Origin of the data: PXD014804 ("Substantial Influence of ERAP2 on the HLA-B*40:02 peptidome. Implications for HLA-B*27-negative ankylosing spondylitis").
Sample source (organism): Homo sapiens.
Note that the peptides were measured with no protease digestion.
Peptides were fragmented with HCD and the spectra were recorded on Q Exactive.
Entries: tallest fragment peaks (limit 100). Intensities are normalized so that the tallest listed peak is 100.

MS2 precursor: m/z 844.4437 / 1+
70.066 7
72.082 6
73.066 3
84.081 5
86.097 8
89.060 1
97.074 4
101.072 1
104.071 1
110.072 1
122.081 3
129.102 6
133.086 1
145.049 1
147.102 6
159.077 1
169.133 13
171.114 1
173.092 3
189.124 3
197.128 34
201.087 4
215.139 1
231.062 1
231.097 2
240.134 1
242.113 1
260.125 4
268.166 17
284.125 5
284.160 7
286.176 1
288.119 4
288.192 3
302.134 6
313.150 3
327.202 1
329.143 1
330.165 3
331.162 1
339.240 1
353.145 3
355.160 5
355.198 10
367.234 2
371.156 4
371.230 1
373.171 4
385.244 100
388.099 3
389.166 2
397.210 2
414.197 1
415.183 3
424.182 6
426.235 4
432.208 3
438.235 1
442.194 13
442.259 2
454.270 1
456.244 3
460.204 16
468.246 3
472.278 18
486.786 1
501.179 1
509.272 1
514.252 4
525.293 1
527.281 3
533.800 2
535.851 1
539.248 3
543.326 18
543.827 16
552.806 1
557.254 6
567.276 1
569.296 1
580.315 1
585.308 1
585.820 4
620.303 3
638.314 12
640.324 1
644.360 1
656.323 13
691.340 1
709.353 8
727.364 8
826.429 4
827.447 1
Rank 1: AETASPVAV (firm)
Mods: none | Elemental formula: C36H61N9O14 | Calculated monoisotopic mass: 843.4338 Da | Precursor error: +3.1 ppm | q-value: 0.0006 | Source protein: Pericentriolar material 1 protein (PCM1, Q15154) | Protein positions: 857-865 | Precursor neutral mass: 843.436 Da | Order taken from the database: A1-E2
Peak annotations: [(70.066, "imm P"), (72.082, "imm V"), (159.077, "int AS"), (169.133, "int PV-CO"), (171.114, "y2-H2O"), (173.092, "a2"), (189.124, "y2"), (197.128, "int PV"), (201.087, "b2"), (231.097, "int ET"), (242.113, "int TAS-H2O"), (260.125, "int TAS"), (268.166, "int PVA"), (284.160, "int SPV"), (288.192, "y3"), (302.134, "b3"), (355.160, "b4-H2O"), (355.198, "int ASPV"), (367.234, "y4-H2O"), (373.171, "b4"), (385.244, "y4"), (389.166, "int ETAS"), (432.208, "a5"), (442.194, "b5-H2O"), (454.270, "y5-H2O"), (460.204, "b5"), (472.278, "y5"), (539.248, "b6-H2O"), (557.254, "b6"), (638.314, "b7-H2O"), (644.360, "y7"), (656.323, "b7"), (709.353, "b8-H2O"), (727.364, "b8"), (826.429, "parent-H2O")]